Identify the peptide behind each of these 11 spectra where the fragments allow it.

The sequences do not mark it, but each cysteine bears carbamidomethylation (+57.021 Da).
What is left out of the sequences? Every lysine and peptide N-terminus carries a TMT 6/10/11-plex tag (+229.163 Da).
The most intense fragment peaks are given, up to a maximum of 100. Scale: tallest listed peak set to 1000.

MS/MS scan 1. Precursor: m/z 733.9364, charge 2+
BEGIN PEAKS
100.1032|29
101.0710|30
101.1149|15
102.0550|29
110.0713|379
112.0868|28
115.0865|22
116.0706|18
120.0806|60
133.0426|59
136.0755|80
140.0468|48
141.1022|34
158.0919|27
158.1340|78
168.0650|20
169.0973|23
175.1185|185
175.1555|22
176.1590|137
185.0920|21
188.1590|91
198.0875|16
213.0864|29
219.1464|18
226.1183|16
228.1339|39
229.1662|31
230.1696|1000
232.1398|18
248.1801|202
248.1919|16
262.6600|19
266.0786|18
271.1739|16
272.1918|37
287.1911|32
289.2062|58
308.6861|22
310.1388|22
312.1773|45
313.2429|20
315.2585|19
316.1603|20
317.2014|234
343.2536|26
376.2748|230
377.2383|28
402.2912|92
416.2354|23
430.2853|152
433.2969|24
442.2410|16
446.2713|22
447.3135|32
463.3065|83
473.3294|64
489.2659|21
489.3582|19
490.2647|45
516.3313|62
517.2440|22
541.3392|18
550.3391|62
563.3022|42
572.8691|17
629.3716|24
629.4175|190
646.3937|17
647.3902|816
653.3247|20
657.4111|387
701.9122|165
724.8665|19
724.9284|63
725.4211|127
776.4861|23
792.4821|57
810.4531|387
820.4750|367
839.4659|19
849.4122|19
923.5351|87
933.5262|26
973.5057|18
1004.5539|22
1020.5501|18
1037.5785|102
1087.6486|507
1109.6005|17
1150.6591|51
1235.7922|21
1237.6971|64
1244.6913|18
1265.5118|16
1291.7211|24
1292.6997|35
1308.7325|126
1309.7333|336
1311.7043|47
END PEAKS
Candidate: SLNIYPSSK
Conf.: 0.99
Chemical formula: C61[13C]8H113N13[15N]2O19 | Precursor error: +2.5 ppm | From protein: AP-5 complex subunit mu-1 (NEMVEDRAFT_v1g108249, A7S7Z0) | Species: Nematostella vectensis | Neutral mass: 1465.858 Da
Marked peaks:
ion	m/z
immonium Y	136.08
internal-PS	185.09
internal-LN	228.13
tag ion	230.17
a(1)	289.21
b(1)	317.20
y(1)	376.27
a(2)	402.29
b(2)	430.29
y(2)	463.31
a(3)	516.33
y(3)	550.34
a(4)	629.42
y(4)	647.39
b(4)	657.41
p-H2O^2	724.93
p-NH3^2	725.42
a(5)	792.48
y(5)	810.45
b(5)	820.48
y(6)	923.54
b(7)	1004.55
y(7)-NH3	1020.55
y(7)	1037.58
y(8)	1150.66

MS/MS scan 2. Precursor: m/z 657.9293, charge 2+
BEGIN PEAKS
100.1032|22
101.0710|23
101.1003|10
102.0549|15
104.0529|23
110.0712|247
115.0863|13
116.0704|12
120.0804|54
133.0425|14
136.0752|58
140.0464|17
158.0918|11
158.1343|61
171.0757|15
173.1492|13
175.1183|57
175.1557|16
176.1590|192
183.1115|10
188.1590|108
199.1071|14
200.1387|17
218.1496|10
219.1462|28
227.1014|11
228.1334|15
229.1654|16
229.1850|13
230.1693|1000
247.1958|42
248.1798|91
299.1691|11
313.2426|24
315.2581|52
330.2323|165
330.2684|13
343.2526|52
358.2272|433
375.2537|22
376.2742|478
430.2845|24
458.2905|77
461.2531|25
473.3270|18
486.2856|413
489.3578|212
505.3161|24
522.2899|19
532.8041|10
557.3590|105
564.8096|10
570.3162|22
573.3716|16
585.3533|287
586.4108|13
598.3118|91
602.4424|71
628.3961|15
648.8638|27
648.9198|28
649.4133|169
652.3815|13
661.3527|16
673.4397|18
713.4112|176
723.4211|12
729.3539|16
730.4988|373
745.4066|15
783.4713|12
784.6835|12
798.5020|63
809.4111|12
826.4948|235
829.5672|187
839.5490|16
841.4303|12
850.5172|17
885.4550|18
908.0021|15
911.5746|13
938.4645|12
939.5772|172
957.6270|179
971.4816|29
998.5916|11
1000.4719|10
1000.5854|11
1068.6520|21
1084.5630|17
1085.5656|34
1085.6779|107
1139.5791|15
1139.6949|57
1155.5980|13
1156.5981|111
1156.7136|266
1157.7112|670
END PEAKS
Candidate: no confident match
Neutral mass: 1313.844 Da

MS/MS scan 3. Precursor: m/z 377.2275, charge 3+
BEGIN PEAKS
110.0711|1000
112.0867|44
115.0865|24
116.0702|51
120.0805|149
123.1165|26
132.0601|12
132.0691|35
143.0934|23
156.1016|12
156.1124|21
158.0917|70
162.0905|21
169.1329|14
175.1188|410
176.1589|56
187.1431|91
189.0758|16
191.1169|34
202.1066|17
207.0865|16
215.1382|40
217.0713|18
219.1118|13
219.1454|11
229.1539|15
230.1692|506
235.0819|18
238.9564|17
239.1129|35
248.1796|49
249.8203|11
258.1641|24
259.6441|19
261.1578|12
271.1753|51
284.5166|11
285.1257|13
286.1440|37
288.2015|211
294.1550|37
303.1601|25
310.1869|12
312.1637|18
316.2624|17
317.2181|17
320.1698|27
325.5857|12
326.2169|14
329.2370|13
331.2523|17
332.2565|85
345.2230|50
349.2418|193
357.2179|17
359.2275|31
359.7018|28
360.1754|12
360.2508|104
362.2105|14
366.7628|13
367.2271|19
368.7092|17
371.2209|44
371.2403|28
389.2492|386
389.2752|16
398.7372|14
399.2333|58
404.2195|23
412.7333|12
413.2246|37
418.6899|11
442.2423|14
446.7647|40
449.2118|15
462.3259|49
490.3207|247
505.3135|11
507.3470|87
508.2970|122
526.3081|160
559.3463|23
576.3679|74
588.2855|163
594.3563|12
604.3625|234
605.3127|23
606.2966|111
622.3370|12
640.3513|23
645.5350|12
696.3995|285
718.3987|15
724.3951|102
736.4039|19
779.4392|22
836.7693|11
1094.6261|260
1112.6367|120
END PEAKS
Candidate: FLNHTLR
Conf.: 0.85
Runners-up: other, probability 0.15
Chemical formula: C49[13C]4H85N14[15N]O12 | Precursor error: +0.0 ppm | From protein: Anion exchange protein (NEMVEDRAFT_v1g135965, A7SWX4) | Species: Nematostella vectensis | Neutral mass: 1128.661 Da
Marked peaks:
ion	m/z
immonium H	110.07
immonium R-NH3	112.09
immonium F	120.08
y(1)-NH3	158.09
y(1)	175.12
internal-TL-CO	187.14
internal-TL	215.14
tag ion	230.17
internal-HT	239.11
y(2)-NH3	271.18
y(2)	288.20
y(5)-NH3^2	312.16
a(1)	349.24
b(4)-H2O^2	362.21
y(6)-NH3^2	368.71
y(3)-H2O	371.24
y(3)	389.25
b(5)-H2O^2	412.73
b(5)-NH3^2	413.22
a(2)	462.33
b(2)	490.32
y(4)-H2O	508.30
y(4)	526.31
a(3)	576.37
b(3)	604.36
y(5)-H2O	622.34
y(5)	640.35
b(4)-NH3	724.40
y(6)-NH3	736.40

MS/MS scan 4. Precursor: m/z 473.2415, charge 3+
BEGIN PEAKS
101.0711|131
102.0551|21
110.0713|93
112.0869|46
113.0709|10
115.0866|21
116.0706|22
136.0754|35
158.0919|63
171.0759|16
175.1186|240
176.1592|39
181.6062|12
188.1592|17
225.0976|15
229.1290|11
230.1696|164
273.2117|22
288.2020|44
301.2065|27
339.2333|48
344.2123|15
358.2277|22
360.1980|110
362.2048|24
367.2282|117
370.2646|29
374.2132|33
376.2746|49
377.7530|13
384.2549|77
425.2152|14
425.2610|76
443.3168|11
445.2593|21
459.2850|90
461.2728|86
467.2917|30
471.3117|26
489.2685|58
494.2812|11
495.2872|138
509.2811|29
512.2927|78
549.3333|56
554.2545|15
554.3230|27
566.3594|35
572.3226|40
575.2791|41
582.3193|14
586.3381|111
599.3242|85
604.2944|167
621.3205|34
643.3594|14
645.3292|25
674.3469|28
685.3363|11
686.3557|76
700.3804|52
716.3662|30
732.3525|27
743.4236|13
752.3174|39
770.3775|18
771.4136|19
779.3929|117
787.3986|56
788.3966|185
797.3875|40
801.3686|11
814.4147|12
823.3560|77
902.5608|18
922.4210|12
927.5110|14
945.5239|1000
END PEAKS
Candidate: CVDQSSSHLR
Conf.: 0.99
Chemical formula: C54[13C]4H97N18[15N]O20S | Precursor error: +3.1 ppm | From protein: Fibronectin type-III domain-containing protein (NEMVEDRAFT_v1g243939, A7SAC4) | Species: Nematostella vectensis | Neutral mass: 1416.703 Da
Marked peaks:
ion	m/z
immonium Q	101.07
immonium H	110.07
immonium R-NH3	112.09
y(1)-NH3	158.09
y(1)	175.12
tag ion	230.17
y(2)	288.20
a(1)	362.20
internal-SSHL	425.22
y(3)	425.26
a(2)	461.27
b(2)	489.27
y(4)-H2O	494.28
y(4)	512.29
y(5)	599.32
b(3)	604.29
y(6)	686.36
b(4)	732.35
y(7)-NH3	797.39
b(5)-H2O	801.37
y(7)	814.41

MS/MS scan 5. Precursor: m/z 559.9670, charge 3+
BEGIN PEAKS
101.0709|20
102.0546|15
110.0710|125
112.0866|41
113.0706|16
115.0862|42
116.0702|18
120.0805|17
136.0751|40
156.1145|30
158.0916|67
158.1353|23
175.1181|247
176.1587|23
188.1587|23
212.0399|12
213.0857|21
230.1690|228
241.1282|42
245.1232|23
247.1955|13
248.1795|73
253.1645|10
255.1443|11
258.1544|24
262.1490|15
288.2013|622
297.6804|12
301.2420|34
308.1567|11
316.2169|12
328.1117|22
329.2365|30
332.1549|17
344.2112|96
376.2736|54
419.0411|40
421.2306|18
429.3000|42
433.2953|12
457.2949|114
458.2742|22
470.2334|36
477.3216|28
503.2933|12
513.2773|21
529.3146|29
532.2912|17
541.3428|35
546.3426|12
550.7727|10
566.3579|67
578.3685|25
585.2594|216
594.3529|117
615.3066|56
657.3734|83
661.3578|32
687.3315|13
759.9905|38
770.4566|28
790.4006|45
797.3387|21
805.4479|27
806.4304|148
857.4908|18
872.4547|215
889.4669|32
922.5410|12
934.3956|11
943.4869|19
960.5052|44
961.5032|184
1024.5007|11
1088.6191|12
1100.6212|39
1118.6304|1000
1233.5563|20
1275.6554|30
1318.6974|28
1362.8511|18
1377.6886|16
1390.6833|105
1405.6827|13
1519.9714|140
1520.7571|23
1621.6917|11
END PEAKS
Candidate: NLHPDTRPDDLR
Conf.: 0.85
Runners-up: other, probability 0.15
Chemical formula: C68[13C]4H117N22[15N]O23 | Precursor error: -0.3 ppm | From protein: Serine/arginine-rich splicing factor 10 (NEMVEDRAFT_v1g81449, A7RH27) | Species: Nematostella vectensis | Neutral mass: 1676.879 Da
Marked peaks:
ion	m/z
immonium H	110.07
immonium R-NH3	112.09
y(1)-NH3	158.09
y(1)	175.12
tag ion	230.17
y(2)	288.20
b(3)^2	297.68
y(5)^2	308.16
a(1)	316.22
internal-PDD	328.11
b(1)	344.21
a(2)	429.30
b(2)	457.29
internal-PDTR	470.23
b(7)^2	532.29
a(3)	566.36
b(3)	594.35
y(5)	615.31
b(10)-NH3^2	687.33
b(5)	806.43
y(7)	872.45
b(6)-H2O	889.47
b(9)	1275.66
b(10)	1390.68

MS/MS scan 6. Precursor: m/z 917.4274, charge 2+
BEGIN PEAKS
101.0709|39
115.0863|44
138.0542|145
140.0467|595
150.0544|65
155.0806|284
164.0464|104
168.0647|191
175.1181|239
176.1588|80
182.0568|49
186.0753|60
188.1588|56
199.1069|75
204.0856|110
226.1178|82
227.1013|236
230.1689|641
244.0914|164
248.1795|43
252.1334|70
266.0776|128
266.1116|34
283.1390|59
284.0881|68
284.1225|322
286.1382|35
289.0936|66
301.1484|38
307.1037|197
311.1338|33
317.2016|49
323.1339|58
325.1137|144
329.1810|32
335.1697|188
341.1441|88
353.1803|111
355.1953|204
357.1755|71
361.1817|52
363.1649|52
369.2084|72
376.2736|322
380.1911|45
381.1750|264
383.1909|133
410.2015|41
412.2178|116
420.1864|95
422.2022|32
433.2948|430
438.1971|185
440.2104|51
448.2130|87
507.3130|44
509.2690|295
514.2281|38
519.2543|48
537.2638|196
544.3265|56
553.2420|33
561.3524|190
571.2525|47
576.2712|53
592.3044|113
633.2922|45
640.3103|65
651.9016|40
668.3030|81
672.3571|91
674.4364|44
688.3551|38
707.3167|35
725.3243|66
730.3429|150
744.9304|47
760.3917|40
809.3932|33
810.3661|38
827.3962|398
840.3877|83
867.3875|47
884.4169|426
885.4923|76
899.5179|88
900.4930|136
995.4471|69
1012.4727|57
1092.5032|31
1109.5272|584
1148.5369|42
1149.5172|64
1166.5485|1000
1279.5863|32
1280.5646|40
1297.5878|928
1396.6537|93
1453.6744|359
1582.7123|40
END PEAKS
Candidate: no peptide assigned
Neutral mass: 1832.840 Da

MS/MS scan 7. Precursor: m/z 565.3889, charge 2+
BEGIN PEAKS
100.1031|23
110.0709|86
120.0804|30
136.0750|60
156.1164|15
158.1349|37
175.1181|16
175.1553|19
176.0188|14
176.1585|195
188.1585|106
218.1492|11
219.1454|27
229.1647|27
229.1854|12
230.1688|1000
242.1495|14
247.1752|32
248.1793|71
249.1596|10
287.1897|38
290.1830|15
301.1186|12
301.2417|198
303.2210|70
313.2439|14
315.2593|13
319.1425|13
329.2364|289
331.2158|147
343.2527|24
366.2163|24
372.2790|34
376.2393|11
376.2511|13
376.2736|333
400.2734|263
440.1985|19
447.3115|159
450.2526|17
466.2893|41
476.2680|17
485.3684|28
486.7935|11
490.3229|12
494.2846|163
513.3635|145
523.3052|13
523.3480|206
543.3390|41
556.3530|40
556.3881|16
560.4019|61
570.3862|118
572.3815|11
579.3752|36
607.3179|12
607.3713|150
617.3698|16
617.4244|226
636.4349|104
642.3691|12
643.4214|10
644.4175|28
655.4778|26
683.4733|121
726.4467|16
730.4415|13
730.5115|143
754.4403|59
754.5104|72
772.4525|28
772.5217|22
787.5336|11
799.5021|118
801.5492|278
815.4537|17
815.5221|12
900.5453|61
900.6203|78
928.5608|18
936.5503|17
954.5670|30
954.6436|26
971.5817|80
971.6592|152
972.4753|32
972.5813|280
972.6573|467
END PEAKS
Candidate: IGIGIAK
Conf.: 0.80
Runners-up: other, probability 0.20
Neutral mass: 1128.763 Da
Marked peaks:
ion	m/z
a(1)	315.26
b(1)	343.25
a(2)	372.28
y(1)	376.27
b(2)	400.27
y(2)	447.31
a(3)	485.37
b(3)	513.36
p-H2O^2	556.39
y(3)	560.40
b(4)	570.39
y(4)	617.42
a(5)	655.48
b(5)	683.47
y(5)	730.51
b(6)	754.51
y(6)	787.53

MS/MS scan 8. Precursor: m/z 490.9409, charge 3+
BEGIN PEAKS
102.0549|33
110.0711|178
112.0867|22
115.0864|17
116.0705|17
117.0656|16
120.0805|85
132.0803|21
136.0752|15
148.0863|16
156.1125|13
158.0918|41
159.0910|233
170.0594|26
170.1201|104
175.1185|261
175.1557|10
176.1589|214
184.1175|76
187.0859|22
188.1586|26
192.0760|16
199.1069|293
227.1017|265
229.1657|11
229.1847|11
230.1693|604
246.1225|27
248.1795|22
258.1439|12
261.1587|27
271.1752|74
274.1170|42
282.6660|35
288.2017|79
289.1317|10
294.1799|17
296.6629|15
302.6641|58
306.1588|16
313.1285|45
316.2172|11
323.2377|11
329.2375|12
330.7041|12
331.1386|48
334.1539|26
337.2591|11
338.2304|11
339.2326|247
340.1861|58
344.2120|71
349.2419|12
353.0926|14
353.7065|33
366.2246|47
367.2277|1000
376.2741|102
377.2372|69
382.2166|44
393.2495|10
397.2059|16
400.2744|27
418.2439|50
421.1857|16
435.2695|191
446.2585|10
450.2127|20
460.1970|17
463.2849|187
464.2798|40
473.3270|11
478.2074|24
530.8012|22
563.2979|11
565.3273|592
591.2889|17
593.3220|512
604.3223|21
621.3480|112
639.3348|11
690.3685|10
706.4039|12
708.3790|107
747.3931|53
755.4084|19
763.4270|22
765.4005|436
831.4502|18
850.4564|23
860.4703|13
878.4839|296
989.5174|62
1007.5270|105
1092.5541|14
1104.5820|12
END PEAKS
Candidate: no confident match
Neutral mass: 1469.801 Da

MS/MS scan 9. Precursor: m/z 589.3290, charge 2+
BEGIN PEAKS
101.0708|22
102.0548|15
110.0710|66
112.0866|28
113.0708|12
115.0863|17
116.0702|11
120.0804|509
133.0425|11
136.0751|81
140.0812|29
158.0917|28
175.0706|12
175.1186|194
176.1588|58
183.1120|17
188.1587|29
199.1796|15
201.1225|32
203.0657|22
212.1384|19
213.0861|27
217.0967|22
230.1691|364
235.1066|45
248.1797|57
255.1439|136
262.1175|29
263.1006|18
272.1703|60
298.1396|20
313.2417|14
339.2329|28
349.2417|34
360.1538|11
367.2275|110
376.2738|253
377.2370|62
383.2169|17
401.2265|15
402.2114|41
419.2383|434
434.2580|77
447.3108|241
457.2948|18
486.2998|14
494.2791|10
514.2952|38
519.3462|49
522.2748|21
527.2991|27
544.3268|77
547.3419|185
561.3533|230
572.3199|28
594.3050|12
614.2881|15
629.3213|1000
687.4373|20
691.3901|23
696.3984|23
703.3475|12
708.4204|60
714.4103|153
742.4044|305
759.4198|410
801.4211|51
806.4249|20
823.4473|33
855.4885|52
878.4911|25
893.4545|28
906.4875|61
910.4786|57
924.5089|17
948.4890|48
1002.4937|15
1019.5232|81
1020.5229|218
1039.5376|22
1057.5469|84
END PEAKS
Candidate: FGLPDFPR
Conf.: 0.85
Runners-up: other, probability 0.15
Chemical formula: C54[13C]4H85N12[15N]O13 | Precursor error: -5.1 ppm | From protein: Rab3-GAP regulatory subunit N-terminal domain-containing protein (NEMVEDRAFT_v1g122016, A7SKV1) | Species: Nematostella vectensis | Neutral mass: 1176.643 Da
Marked peaks:
ion	m/z
immonium R-NH3	112.09
immonium F	120.08
y(1)-NH3	158.09
y(1)	175.12
tag ion	230.17
y(2)-NH3	255.14
y(2)	272.17
a(1)	349.24
internal-PDF	360.15
b(1)	377.24
y(3)-H2O	401.23
y(3)-NH3	402.21
y(3)	419.24
b(2)	434.26
a(3)	519.35
b(3)	547.34
y(5)-NH3	614.29
b(5)	759.42
y(7)	801.42
a(6)	878.49
b(6)	906.49

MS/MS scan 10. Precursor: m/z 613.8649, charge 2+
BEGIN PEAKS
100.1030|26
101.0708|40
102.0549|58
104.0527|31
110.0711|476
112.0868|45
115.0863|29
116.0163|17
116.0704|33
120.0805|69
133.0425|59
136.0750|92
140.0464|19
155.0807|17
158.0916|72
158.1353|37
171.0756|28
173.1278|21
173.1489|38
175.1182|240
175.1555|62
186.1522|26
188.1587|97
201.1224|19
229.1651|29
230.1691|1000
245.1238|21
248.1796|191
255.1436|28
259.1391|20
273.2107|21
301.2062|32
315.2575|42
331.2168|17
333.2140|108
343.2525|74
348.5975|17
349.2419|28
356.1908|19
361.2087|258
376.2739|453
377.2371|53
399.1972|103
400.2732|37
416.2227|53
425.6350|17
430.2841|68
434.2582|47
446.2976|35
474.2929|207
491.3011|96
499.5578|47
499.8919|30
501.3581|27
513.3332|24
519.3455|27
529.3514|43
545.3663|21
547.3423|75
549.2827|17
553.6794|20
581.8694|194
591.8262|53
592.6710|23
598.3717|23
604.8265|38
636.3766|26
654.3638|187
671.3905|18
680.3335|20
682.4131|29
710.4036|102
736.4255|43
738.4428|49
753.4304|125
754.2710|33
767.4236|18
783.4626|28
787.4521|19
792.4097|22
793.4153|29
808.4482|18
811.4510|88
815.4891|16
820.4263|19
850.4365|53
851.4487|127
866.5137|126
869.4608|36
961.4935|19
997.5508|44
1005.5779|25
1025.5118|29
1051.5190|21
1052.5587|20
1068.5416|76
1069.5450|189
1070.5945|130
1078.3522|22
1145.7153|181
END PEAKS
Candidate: unidentified
Neutral mass: 1225.715 Da

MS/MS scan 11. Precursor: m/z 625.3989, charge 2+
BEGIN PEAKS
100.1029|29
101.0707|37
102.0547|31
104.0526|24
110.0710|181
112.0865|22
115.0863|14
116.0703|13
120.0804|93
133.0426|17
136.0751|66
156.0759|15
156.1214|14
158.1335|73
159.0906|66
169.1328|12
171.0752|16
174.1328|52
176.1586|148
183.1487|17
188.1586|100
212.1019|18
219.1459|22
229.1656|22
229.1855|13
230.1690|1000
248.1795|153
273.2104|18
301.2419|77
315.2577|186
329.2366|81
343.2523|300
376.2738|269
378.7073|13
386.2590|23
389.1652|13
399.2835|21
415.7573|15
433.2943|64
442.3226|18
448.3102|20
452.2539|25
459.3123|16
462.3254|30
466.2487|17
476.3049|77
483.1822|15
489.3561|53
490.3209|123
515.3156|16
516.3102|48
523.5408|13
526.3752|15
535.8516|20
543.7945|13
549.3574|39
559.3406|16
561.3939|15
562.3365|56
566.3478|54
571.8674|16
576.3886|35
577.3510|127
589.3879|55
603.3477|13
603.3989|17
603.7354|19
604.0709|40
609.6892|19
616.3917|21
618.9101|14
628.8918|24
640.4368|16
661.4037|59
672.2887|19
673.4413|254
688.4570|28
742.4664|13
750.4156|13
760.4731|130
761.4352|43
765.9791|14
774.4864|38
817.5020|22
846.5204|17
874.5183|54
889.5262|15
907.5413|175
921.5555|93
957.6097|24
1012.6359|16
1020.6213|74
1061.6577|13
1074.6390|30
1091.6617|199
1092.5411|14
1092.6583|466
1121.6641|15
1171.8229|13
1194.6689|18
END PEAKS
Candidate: LFSPSIK
Conf.: 0.85
Runners-up: other, probability 0.15
Chemical formula: C54[13C]8H102N10[15N]2O14 | Precursor error: -1.2 ppm | Neutral mass: 1248.783 Da
Marked peaks:
ion	m/z
immonium F	120.08
tag ion	230.17
a(1)	315.26
b(1)	343.25
y(1)	376.27
a(2)	462.33
y(2)	489.36
b(2)	490.32
a(3)	549.36
b(3)-H2O	559.34
y(3)	576.39
b(3)	577.35
p-H2O^2	616.39
y(4)	673.44
y(5)-H2O	742.47
y(5)	760.47
b(5)	761.44
a(6)	846.52
b(6)	874.52
y(6)-H2O	889.53
y(6)	907.54

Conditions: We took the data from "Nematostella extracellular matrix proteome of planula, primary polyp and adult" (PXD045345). Taxonomy: Nematostella vectensis. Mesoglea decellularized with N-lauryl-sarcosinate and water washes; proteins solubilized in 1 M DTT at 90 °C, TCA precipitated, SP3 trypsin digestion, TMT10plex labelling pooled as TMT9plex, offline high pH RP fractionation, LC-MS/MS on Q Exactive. enzyme=trypsin. Analysis was carried out on Q Exactive.